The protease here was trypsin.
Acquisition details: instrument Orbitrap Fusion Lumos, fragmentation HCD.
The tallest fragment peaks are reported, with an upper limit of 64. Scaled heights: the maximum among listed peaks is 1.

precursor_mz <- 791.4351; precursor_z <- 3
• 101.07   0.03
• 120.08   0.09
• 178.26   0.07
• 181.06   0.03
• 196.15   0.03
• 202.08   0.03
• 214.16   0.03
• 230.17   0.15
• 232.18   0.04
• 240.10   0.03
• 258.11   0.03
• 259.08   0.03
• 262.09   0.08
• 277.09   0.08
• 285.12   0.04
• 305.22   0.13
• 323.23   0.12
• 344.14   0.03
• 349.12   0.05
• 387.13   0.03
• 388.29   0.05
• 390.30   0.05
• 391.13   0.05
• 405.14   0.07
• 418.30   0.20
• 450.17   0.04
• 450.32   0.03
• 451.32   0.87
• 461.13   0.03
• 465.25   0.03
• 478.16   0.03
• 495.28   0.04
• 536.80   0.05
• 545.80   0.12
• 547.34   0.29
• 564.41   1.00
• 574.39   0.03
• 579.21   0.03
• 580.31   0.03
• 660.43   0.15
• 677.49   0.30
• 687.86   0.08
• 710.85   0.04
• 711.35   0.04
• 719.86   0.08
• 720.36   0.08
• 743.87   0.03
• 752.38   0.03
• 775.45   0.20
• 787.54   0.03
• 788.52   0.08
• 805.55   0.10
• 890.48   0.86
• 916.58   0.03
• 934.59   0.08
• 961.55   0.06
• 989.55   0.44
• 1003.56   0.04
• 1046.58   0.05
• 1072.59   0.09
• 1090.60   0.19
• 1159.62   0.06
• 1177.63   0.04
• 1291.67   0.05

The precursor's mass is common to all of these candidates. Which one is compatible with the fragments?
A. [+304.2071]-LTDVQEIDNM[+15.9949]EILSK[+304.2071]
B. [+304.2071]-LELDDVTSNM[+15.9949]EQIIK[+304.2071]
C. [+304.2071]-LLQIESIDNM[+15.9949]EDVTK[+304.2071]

The peptide is [+304.2071]-LELDDVTSNM[+15.9949]EQIIK[+304.2071] (B). Counting the matched b and y ions gives 2 for A, 14 for B and 2 for C.

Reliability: 0.99
Assigned peaks: [(451.32, "y1"), (564.41, "y2"), (677.49, "y3"), (805.55, "y4"), (934.59, "y5"), (418.30, "b1"), (547.34, "b2"), (660.43, "b3"), (775.45, "b4"), (890.48, "b5"), (989.55, "b6"), (1090.60, "b7"), (1177.63, "b8"), (1291.67, "b9"), (787.54, "y4-H2O"), (788.52, "y4-NH3"), (916.58, "y5-H2O"), (1072.59, "b7-H2O"), (1159.62, "b8-H2O"), (390.30, "a1"), (961.55, "a6"), (202.08, "internal-SN"), (240.10, "internal-EQ-H2O"), (258.11, "internal-EQ"), (259.08, "internal-M[+15.9949]E-H2O"), (262.09, "internal-NM[+15.9949]"), (277.09, "internal-M[+15.9949]E"), (344.14, "internal-LDD"), (349.12, "internal-SNM[+15.9949]"), (387.13, "internal-M[+15.9949]EQ-H2O"), (391.13, "internal-NM[+15.9949]E"), (405.14, "internal-M[+15.9949]EQ"), (450.17, "internal-TSNM[+15.9949]"), (478.16, "internal-SNM[+15.9949]E"), (101.07, "immonium Q"), (305.22, "whole tag")]